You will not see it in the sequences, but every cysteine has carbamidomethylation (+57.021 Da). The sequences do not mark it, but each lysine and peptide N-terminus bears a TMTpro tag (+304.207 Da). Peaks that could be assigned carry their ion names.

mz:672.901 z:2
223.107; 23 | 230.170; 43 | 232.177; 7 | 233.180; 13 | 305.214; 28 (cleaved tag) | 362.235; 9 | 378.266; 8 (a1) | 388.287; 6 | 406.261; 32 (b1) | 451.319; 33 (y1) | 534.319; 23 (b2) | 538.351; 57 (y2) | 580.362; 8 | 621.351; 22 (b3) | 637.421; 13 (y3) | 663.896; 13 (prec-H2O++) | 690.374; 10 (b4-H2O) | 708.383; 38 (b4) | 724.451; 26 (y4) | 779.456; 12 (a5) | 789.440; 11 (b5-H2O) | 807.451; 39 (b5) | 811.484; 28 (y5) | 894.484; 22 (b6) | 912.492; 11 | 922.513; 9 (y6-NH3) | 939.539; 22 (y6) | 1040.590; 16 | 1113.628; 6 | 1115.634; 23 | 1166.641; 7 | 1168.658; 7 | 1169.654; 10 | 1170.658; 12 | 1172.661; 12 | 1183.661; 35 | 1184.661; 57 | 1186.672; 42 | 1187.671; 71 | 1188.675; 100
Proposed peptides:
1. TQSSVSK: 99%
PTMs: only the fixed ones; Molecular formula: C45[13C]14H103N11[15N]4O19; Backbone bonds with an ion: 6 of 6; Protein's organism: Homo sapiens

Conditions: The sample was taken from Homo sapiens. enzyme=trypsin. The peptide ions were fragmented by HCD; the mass spectrometer was Orbitrap Exploris 480.